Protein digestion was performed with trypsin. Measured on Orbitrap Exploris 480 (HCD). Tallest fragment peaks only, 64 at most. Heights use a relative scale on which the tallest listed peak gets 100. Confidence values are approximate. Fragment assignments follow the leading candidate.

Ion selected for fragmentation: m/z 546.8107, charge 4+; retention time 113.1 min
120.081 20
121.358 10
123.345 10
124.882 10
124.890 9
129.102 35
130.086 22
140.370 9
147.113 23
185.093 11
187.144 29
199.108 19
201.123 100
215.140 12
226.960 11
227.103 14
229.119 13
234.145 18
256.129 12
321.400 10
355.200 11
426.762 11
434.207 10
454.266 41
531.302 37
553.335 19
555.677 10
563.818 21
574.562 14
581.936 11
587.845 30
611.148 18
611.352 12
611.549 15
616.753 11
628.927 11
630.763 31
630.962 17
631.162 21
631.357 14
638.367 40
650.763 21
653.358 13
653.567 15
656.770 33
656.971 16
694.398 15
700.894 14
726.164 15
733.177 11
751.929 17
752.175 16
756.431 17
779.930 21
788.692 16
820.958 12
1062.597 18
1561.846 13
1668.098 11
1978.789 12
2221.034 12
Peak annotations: 147.113 -> y1+ +K, 531.302 -> y8++, 587.845 -> y9++ +L, 638.367 -> y10++ +T, 751.929 -> y12++ +NI, 256.129 -> b2+ +(+57.02)-TP, 355.200 -> b3+ +V, 454.266 -> b4+ +V, 553.335 -> b5+ +V, 129.102 -> y1-H2O+, 130.086 -> y1-NH3+
Sequence: (+57.02)-TPVVVENITLMC(+57.02)LRILQK (prob. 70%) / none of these (prob. 30%)